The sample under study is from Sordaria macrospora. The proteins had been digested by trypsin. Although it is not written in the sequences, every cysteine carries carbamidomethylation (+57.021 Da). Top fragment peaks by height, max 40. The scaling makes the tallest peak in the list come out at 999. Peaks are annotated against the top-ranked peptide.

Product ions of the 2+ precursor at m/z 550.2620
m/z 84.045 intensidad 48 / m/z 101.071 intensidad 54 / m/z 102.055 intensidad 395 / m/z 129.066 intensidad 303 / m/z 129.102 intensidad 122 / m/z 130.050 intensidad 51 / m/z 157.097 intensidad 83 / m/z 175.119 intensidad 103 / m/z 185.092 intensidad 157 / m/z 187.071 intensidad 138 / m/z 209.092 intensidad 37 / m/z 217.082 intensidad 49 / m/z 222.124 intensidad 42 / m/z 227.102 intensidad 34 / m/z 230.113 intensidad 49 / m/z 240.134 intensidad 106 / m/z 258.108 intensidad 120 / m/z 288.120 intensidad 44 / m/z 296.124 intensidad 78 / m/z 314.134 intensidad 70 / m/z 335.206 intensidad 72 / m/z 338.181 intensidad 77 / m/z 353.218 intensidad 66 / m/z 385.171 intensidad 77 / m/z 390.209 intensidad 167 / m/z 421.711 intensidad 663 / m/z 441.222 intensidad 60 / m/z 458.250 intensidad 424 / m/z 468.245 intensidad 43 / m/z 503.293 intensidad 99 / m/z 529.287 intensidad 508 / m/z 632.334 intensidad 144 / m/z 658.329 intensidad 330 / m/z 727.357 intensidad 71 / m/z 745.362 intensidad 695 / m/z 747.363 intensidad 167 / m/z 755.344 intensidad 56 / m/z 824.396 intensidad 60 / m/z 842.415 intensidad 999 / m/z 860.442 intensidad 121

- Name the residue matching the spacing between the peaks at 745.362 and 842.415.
  The peaks are 97.053 apart, matching proline (P) with residue mass 97.053.

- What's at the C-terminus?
  The residue is arginine (R).

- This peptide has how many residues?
  10 residues.

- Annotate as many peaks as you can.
  175.12: y1, 458.25: y3, 529.29: y4, 658.33: y5, 745.36: y6, 842.42: y7, 421.71: y7^2+, 129.07: b2, 258.11: b3, 441.22: y3-NH3, 727.36: y6-H2O, 824.40: y7-H2O, 101.07: a2, 230.11: a3, 157.10: int(PS-CO), 185.09: int(PS), 187.07: int(GE), 209.09: int(EP-H2O), 217.08: int(SE), 227.10: int(EP), 288.12: int(SEA), 296.12: int(EPS-H2O), 314.13: int(EPS), 385.17: int(PSEA), 84.05: imm E-H2O, 102.06: imm E

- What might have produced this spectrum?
  AGEPSEAPWR
P(correct): 99%